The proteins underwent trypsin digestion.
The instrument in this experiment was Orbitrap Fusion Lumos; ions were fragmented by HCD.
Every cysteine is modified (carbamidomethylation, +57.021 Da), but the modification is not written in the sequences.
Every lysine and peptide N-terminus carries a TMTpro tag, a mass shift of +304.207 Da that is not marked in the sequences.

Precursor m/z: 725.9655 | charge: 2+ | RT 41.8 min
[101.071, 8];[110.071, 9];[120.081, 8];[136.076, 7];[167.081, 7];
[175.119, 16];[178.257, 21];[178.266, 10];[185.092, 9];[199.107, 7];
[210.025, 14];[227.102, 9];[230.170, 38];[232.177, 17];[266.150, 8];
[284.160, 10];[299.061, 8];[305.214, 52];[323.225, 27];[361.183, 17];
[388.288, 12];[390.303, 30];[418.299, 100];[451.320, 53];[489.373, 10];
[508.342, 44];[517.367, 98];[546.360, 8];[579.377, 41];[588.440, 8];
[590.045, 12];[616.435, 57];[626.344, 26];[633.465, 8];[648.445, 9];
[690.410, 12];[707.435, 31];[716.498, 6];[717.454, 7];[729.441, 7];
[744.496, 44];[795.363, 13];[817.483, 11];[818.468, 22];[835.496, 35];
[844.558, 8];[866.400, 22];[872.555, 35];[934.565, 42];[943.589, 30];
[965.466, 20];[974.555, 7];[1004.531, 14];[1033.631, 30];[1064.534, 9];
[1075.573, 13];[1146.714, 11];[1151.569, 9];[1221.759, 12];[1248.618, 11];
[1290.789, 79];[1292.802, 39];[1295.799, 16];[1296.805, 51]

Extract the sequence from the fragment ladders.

From precursor m/z 725.9655 and charge 2+, the neutral mass comes to 1449.916 Da.

y ladder, starting at 19.018 for water plus a proton, read from the C-terminus:
y1 451.320: +432.302 = K(+304.21)
y2 508.342: +57.022 = G
y3 579.377: +71.035 = A
y4 707.435: +128.058 = Q
y5 835.496: +128.061 = Q
y6 934.565: +99.069 = V
y7 1033.631: +99.066 = V
Delta mass, final y ion to intact peptide (MH+): 417.29 = L/I with the terminal +304.21

b series, read from the N-terminus, starting from a proton (1.007):
b1 418.299: +417.292 = L/I with the terminal +304.21
b2 517.367: +99.068 = V
b3 616.435: +99.068 = V
b4 744.496: +128.061 = Q
b5 872.555: +128.059 = Q
b6 943.589: +71.034 = A
Delta (MH+ - H2O - last b): 489.32 = maybe G + K(+304.21); order not shown

The matched peptide reads LVVQQAGK and has a calculated mass of 1449.916 Da. The ladders do not distinguish L from I.

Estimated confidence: firm
Peak assignments:
y1: 451.32
y2: 508.34
y3: 579.38
y4: 707.44
y5: 835.50
y6: 934.57
y7: 1033.63
b1: 418.30
b2: 517.37
b3: 616.44
b4: 744.50
b5: 872.56
b6: 943.59
y4-NH3: 690.41
y5-NH3: 818.47
a1: 390.30
a2: 489.37
a3: 588.44
a4: 716.50
a5: 844.56
p-NH3^2+: 717.45
immonium Q: 101.07
tag ion: 305.21